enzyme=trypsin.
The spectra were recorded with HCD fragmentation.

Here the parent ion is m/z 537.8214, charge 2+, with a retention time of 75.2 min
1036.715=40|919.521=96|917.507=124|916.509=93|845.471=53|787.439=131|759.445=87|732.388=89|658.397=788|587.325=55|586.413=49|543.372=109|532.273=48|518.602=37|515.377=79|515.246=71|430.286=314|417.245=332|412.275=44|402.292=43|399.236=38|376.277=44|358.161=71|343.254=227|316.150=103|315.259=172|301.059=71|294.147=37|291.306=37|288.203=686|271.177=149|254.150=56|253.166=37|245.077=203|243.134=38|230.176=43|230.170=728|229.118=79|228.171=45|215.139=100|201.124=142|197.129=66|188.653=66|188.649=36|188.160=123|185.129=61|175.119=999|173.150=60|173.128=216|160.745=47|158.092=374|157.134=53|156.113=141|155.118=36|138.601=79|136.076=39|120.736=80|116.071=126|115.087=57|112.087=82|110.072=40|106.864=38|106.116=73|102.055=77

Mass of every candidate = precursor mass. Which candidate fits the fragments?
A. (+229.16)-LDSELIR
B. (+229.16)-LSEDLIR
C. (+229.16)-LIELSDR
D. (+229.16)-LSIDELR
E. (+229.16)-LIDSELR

The answer is D. The b and y ions that match come to 5 for A, 6 for B, 3 for C, 10 for D and 7 for E.

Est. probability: 0.85
Other possibilities: (+229.16)-LSLDELR: 0.15
Fragment annotation under the best match: 175.12 [y(1)], 658.40 [b(4)], 230.17 [whole tag], 288.20 [y(2)], 158.09 [y(1)-17], 417.25 [y(3)], 430.29 [b(2)], 343.25 [b(1)], 173.13 [internal SI-28], 245.08 [internal DE], 315.26 [a(1)], 271.18 [y(2)-17], 201.12 [internal SI], 787.44 [b(5)], 543.37 [b(3)], 316.15 [internal SID], 215.14 [internal EL-28], 732.39 [y(6)], 759.45 [a(5)], 112.09 [immonium R-17], 229.12 [internal ID], 515.38 [a(3)], 102.06 [immonium E], 358.16 [internal IDE], 515.25 [y(4)-17], 532.27 [y(4)], 412.28 [b(2)-18], 402.29 [a(2)], 399.24 [y(3)-18], 243.13 [internal EL]